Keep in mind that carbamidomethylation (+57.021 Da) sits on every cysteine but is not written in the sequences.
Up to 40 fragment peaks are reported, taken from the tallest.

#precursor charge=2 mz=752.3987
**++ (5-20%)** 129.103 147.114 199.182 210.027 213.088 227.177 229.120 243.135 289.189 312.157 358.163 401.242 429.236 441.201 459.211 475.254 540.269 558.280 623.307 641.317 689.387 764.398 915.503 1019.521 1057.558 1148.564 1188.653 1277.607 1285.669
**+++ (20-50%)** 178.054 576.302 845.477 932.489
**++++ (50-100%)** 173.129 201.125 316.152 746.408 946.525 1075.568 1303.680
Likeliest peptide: TVDIETVGITGEAAK (0.99)
Mods: none | Precursor mass error: +0.0 ppm | Bonds covered: 11 of 14 | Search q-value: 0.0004 | Species: Kuenenia stuttgartiensis | Precursor neutral mass: 1502.783 Da | Order not shown by the fragments: T1-V2, G11-E12
Interpreted peaks: y1-H2O at 129.103, y1 at 147.114, a2 at 173.129, b2 at 201.125, int DI at 229.120, int IE at 243.135, y3 at 289.189, b3 at 316.152, int DIE at 358.163, a4 at 401.242, b4 at 429.236, int DIET at 459.211, y5 at 475.254, b5-H2O at 540.269, b5 at 558.280, y6 at 576.302, b6-H2O at 641.317, y7 at 689.387, y8 at 746.408, y9 at 845.477, y10 at 946.525, y11-H2O at 1057.558, y11 at 1075.568, y12 at 1188.653, y13-H2O at 1285.669, y13 at 1303.680

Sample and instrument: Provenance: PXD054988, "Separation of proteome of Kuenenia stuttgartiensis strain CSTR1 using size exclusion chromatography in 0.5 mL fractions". Species of origin: Candidatus Kuenenia stuttgartensis. Cell extract of the anammox bacterium Kuenenia stuttgartiensis strain CSTR1 was separated by size exclusion chromatography into 0.5 mL fractions. Each fraction and the crude extract were analysed by shotgun proteomics to map protein elution profiles. Cleaved with trypsin. MS instrument: Orbitrap Fusion | fragmentation: HCD.